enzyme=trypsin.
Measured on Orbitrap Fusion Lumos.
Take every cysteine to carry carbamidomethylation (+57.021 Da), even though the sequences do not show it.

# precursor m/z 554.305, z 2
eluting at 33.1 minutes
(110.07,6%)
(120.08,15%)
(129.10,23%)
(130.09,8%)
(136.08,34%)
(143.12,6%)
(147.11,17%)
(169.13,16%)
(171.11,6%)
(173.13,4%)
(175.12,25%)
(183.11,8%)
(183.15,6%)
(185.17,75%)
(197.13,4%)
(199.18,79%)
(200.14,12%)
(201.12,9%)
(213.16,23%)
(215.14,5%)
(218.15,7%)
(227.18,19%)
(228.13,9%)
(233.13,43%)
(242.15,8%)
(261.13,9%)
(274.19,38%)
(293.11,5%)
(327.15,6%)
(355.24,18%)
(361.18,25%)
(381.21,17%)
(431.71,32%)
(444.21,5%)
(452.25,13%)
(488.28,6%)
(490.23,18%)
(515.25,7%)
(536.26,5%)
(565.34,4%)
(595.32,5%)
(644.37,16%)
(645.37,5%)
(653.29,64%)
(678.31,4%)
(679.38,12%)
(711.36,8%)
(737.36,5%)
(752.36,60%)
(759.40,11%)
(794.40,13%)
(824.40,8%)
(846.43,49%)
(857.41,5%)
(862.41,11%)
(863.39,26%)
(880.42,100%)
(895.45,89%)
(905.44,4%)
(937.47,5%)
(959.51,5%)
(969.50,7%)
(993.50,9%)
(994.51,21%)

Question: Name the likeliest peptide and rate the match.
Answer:
- IVTDNLAYAK (prob. 99%)

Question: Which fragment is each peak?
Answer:
- 147.11: y1
- 218.15: y2
- 381.21: y3
- 452.25: y4
- 565.34: y5
- 679.38: y6
- 794.40: y7
- 895.45: y8
- 994.51: y9
- 213.16: b2
- 129.10: y1-18
- 130.09: y1-17
- 200.14: y2-18
- 201.12: y2-17
- 185.17: a2
- 444.21: int TDNL
- 136.08: Y immonium